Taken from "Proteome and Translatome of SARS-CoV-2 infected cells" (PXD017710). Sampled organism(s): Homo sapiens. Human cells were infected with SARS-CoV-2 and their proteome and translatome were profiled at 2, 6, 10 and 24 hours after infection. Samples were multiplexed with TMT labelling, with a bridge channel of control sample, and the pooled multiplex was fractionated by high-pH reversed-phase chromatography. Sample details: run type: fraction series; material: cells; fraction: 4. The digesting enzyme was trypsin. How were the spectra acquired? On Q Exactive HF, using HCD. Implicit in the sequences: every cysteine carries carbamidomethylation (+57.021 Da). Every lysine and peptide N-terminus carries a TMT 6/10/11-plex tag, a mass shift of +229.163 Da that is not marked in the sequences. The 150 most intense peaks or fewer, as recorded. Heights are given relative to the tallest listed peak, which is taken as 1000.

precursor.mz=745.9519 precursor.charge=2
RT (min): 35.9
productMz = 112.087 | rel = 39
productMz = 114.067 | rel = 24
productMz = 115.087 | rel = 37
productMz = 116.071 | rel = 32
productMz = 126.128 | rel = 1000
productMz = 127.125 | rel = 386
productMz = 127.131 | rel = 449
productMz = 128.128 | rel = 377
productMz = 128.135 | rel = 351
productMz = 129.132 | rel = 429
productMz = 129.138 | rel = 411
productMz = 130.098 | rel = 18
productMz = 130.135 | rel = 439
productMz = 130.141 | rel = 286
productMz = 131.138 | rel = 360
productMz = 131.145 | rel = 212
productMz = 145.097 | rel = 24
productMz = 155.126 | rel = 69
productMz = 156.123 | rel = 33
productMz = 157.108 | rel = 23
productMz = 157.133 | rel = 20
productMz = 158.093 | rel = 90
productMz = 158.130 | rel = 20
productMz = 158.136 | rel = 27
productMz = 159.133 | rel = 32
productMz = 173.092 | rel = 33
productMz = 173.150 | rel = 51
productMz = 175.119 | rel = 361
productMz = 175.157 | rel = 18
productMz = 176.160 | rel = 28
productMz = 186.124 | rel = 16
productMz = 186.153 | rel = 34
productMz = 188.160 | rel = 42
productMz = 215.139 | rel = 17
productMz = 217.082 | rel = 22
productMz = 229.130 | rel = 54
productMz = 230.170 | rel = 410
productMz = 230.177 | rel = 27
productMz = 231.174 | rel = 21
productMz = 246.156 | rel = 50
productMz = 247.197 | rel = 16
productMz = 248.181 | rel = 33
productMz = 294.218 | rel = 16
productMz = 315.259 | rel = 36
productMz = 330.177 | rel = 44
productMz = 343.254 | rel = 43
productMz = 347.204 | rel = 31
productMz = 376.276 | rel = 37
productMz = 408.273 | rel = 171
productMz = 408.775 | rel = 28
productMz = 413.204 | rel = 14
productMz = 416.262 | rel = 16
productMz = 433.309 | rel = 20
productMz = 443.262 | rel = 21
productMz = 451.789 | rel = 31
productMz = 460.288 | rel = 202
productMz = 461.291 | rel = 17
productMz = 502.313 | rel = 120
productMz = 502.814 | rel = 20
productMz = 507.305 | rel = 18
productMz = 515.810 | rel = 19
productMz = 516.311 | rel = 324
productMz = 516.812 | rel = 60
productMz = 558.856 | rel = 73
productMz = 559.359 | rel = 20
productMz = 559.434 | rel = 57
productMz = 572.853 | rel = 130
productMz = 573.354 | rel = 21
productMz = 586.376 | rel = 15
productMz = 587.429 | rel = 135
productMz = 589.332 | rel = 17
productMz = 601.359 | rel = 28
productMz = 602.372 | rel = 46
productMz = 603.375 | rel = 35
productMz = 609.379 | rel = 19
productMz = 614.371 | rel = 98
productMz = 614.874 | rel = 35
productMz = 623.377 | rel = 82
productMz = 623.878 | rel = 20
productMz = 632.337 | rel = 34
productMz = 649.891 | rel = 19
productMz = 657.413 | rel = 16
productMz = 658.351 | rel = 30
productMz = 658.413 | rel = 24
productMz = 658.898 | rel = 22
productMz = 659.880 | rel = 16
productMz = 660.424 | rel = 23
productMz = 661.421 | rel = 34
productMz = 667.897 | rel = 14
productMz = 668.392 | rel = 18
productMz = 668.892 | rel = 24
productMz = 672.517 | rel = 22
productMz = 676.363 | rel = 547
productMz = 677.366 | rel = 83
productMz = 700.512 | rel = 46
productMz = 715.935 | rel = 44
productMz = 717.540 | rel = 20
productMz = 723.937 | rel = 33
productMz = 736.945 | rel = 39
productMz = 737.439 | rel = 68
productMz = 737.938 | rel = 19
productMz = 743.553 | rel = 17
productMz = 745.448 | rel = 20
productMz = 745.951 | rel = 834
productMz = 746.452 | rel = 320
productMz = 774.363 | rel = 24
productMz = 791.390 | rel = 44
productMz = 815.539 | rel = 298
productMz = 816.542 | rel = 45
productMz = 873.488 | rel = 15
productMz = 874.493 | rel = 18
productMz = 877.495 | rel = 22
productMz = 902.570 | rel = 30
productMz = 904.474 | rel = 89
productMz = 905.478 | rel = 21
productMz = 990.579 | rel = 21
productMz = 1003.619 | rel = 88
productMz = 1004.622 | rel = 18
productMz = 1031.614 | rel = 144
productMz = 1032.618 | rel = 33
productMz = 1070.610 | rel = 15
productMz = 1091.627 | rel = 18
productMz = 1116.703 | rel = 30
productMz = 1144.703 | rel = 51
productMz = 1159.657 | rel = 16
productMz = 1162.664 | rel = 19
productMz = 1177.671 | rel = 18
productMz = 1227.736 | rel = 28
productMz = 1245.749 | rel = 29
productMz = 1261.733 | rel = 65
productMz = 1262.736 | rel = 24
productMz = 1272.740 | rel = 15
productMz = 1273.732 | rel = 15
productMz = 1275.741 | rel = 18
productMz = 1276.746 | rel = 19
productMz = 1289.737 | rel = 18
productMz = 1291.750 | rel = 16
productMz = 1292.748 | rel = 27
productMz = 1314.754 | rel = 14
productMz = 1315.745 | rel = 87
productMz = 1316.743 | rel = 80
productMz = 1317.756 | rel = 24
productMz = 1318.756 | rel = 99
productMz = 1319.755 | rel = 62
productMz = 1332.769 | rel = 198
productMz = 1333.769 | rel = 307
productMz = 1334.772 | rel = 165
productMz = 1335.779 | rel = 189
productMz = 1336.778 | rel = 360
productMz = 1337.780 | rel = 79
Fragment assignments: 175.119 y1 +R; 246.156 y2 +A; 347.204 y3 +T; 460.288 y4 +L; 589.332 y5 +E; 676.363 y6 +S; 791.390 y7 +D; 904.474 y8 +L; 587.429 b1 +K; 700.512 b2 +L; 815.539 b3 +D; 902.570 b4 +S; 451.789 b4++; 1031.614 b5 +E; 516.311 b5++; 1144.703 b6 +L; 572.853 b6++; 1245.749 b7 +T; 623.377 b7++; 658.898 b8++ +A; 157.108 y1-H2O; 158.093 y1-NH3; 229.130 y2-NH3; 330.177 y3-NH3; 443.262 y4-NH3; 658.351 y6-H2O; 774.363 y7-NH3; 507.305 b5-H2O++; 1227.736 b7-H2O; 614.371 b7-H2O++; 649.891 b8-H2O++; 559.434 a1; 672.517 a2; 1003.619 a5; 1116.703 a6; 736.945 precursor-H2O++; 737.439 precursor-NH3++; 745.951 precursor++; 145.097 TA-CO internal; 173.092 TA internal; 215.139 LT internal; 217.082 SE internal; 112.087 imm R-NH3; 230.170 whole tag; 126.128 reporter ion; 127.125 reporter ion; 127.131 reporter ion; 128.128 reporter ion; 128.135 reporter ion; 129.132 reporter ion; 129.138 reporter ion; 130.135 reporter ion; 130.141 reporter ion; 131.138 reporter ion; 131.145 reporter ion; 231.174 whole tag isotope; 461.291 y4 isotope; 516.812 b5++ isotope; 573.354 b6++ isotope; 614.874 b7-H2O++ isotope; 623.878 b7++ isotope; 677.366 y6 isotope; 737.938 precursor-NH3++ isotope; 746.452 precursor++ isotope; 816.542 b3 isotope; 905.478 y8 isotope; 1004.622 a5 isotope; 1032.618 b5 isotope
First choice: KLDSELTAR, probability 99%
Monoisotopic mass: 1489.8870 Da | Precursor mass error: +1.5 ppm | Matched intensity: 73% | Cleavages seen: 8 of 8 | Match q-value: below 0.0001 | Source protein: Protein diaphanous homolog 1 (DIAPH1, O60610) | Organism: Homo sapiens | Measured neutral mass: 1489.889 Da